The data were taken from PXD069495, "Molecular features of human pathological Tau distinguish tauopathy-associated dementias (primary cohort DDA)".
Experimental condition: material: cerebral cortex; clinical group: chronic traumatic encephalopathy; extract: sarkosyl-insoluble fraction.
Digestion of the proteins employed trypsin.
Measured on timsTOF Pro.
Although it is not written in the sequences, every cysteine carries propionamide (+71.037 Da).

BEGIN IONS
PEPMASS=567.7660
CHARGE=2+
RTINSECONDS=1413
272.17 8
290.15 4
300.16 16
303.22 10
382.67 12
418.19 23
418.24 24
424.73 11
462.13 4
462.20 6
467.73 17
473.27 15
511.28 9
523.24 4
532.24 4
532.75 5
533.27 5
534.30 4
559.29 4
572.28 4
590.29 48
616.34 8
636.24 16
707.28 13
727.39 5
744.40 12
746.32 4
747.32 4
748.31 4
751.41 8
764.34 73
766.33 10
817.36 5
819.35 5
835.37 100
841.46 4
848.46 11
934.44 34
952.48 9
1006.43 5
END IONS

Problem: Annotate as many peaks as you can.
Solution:
303.22  y2 +RK
418.24  y3 +D
533.27  y4 +D
590.29  y5 +G
764.34  y6 +C
382.67  y6++
835.37  y7 +A
418.19  y7++
934.44  y8 +V
467.73  y8++
532.24  y9++ +E
300.16  b3 +AEV
572.28  y5-H2O
746.32  y6-H2O
817.36  y7-H2O
523.24  y9-H2O++
462.13  internal CGDD

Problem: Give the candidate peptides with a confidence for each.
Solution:
- AEVACGDDRK | 99%